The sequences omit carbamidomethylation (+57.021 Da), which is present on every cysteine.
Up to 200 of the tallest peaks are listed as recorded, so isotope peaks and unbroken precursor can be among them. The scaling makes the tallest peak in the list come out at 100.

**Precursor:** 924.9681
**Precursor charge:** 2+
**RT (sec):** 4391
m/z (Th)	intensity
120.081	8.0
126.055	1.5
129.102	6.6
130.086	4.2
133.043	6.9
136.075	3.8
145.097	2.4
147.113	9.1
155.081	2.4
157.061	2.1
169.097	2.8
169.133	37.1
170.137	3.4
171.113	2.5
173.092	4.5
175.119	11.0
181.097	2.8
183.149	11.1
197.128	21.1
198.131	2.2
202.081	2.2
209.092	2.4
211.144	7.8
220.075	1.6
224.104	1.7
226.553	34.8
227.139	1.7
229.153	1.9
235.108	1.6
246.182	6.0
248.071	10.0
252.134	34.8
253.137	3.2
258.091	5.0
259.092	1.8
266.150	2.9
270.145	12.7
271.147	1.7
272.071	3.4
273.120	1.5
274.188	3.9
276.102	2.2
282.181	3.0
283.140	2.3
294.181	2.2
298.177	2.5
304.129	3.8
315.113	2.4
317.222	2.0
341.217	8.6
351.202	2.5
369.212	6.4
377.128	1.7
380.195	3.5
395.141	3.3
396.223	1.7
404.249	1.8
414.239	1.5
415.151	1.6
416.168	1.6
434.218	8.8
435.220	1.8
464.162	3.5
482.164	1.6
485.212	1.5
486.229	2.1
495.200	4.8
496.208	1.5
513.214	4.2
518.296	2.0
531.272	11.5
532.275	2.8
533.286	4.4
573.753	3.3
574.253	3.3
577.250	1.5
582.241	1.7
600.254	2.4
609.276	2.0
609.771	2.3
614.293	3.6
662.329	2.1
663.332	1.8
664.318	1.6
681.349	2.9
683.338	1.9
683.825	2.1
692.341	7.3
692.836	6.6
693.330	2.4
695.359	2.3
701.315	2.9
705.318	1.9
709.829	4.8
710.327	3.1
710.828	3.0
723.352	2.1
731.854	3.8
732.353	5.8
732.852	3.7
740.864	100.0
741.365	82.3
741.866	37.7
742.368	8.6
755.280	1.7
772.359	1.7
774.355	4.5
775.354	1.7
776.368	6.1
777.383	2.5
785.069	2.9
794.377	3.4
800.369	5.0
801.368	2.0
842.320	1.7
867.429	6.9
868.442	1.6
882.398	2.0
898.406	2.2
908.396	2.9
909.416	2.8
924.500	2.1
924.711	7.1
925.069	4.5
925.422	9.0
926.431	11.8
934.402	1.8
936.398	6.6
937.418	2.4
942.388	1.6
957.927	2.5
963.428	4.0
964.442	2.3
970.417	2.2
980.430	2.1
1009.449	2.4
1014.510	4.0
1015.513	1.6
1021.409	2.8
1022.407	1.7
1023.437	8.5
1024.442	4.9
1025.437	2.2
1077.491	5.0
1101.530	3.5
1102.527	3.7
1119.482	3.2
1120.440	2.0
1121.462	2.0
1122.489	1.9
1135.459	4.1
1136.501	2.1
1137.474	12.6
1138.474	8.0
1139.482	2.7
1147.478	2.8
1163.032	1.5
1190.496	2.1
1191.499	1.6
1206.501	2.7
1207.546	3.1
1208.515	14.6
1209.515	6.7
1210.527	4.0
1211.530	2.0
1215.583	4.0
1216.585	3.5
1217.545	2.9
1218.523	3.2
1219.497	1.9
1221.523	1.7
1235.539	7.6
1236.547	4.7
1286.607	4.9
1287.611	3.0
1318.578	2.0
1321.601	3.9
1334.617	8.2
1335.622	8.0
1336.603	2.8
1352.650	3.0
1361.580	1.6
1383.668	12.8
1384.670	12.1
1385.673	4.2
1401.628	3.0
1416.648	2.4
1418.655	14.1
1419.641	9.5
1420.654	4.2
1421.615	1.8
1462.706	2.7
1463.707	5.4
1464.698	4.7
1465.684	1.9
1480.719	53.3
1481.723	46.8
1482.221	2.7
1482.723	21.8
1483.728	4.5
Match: ATPVPPANSFWYNSAVK [0.99]
Modifications: none
Molecular formula: C87H125N21O24
Calculated mass: 1847.9206 Da
Precursor mass error: +0.5 ppm
Share of listed intensity explained: 57%
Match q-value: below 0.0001
Organism: Fervidobacterium pennivorans
Neutral mass: 1847.922 Da
Specificity: one end was not made by the enzyme
Order not fixed by the main ion series: A1-T2
Fragment assignments:
y13 2+ 740.864
y13 2+ 13C 741.365
y13 1480.719
y13 13C 1481.723
y13 2+ 13C2 741.866
internal-PV-CO 169.133
b3-H2O 252.134
y13 13C2 1482.723
internal-PV 197.128
y12 1383.668
b3 270.145
y12 13C 1384.670
y1 147.113
a4 341.217
y13 2+ 13C3 742.368
Imm-F 120.081
y12 2+ 692.341
y7 867.429
y1-H2O 129.102
y12 2+ 13C 692.836
b4 369.212
y2 246.182
y13-NH3 2+ 732.353
y13-NH3 1463.707
y11 1286.607
y13-NH3 13C 1464.698
b2 173.092
y13 13C3 1483.728
y12 13C2 1385.673
y1-NH3 130.086
y8 1014.510
y10 1215.583
Imm-Y 136.075
y13-H2O 2+ 731.854
y13-NH3 2+ 13C 732.852
y9 13C 1102.527
internal-PPANSF 614.293
y9 1101.530
internal-PPAN 380.195
y10 13C 1216.585
internal-PV-CO 13C 170.137
b3-H2O 13C 253.137
y11 13C 1287.611
internal-PPA 266.150
y6 681.349
internal-PA 169.097
y13-H2O 1462.706
internal-AV 171.113
internal-TPV 298.177
b4-H2O 351.202
b2-H2O 155.081
a2 145.097
internal-PAN 283.140
internal-PVP 294.181
internal-PV 13C 198.131
internal-NS 202.081
y12-NH3 2+ 683.825
y5 518.296
y3 317.222
y12-H2O 2+ 683.338
y2-NH3 229.153
y4 404.249
b3 13C 271.147
internal-SF 235.108
y8 13C 1015.513
y6-NH3 664.318
internal-ANS 273.120

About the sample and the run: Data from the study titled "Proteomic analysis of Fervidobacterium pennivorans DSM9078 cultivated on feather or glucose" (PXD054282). The sample material stems from Fervidobacterium pennivorans DSM 9078. Recorded for this sample: strain: DSM 9078; genome: CP003260. Proteins were proteolysed with trypsin. Spectrometer: Orbitrap Exploris 480.